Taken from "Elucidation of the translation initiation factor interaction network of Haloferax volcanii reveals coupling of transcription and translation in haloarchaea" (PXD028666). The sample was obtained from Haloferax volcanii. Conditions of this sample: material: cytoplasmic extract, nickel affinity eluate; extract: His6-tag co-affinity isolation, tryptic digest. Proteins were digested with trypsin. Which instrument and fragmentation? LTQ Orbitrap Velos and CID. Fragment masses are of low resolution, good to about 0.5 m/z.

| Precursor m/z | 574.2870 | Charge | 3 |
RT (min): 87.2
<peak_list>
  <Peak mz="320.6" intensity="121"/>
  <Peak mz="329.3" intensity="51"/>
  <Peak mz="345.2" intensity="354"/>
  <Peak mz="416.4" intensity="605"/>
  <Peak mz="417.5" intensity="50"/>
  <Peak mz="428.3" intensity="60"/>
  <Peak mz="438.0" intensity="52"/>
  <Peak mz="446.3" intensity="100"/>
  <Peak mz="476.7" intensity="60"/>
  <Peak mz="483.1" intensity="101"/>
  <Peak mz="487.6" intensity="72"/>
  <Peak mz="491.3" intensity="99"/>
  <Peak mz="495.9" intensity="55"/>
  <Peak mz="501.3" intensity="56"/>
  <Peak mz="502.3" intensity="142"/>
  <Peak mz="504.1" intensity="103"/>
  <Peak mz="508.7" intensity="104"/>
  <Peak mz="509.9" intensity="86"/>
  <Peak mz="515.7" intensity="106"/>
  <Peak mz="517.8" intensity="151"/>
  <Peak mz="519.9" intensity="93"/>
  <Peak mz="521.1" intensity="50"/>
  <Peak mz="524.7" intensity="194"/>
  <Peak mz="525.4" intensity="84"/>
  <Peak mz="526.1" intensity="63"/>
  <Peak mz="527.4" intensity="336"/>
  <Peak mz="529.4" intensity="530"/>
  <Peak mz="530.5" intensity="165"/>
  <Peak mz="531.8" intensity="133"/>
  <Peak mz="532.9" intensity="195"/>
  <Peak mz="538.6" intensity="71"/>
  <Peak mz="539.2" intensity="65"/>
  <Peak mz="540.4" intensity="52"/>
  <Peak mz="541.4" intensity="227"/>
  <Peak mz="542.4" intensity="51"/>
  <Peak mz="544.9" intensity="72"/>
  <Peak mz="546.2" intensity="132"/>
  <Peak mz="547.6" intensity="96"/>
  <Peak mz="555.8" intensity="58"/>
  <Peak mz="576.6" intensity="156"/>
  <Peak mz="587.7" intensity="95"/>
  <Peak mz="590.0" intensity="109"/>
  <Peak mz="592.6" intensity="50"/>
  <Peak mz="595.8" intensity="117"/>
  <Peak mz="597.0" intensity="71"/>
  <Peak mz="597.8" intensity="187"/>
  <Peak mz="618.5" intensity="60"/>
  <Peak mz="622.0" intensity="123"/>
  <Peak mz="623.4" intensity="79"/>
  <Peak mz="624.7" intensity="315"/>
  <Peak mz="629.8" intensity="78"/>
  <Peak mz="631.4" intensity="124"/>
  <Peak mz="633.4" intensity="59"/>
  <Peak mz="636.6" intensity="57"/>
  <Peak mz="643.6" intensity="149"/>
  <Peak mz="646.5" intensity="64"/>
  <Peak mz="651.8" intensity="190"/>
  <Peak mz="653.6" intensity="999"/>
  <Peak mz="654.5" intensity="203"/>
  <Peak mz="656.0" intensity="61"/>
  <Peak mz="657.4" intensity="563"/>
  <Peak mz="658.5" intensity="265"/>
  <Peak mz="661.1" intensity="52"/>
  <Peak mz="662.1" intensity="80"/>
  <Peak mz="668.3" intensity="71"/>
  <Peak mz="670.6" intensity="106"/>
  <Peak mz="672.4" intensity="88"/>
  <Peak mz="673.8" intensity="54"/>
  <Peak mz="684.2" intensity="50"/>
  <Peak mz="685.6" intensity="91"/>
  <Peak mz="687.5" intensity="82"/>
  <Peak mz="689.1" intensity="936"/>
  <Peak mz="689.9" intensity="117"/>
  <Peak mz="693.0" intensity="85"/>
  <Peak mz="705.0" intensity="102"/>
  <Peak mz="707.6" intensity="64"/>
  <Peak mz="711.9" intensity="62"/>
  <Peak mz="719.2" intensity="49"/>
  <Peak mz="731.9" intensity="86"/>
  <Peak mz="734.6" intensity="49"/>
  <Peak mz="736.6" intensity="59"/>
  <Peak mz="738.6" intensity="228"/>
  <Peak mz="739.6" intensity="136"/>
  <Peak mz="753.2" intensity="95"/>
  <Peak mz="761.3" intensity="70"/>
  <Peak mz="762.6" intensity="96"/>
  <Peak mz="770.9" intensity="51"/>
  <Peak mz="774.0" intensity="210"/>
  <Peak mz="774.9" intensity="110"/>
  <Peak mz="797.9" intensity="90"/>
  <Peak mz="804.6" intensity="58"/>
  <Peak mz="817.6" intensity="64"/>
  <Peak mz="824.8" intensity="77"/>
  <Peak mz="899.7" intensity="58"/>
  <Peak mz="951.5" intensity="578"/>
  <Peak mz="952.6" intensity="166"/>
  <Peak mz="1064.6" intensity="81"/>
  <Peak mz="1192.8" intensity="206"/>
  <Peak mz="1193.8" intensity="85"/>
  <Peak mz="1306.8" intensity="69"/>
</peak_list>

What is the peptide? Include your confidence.
VVDDDYDEIQIAVAR (confident)

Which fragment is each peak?
329.3 (y6(2+)); 345.2 (y3); 416.4 (y4); 417.5 (y4+i); 529.4 (y5); 530.5 (y5+i); 532.9 (b9(2+)); 653.6 (b11(2+)); 657.4 (y6); 658.5 (y6+i); 689.1 (b12(2+)); 738.6 (b13(2+)); 774.0 (b14(2+)); 899.7 (y8); 951.5 (b8); 952.6 (b8+i); 1064.6 (b9)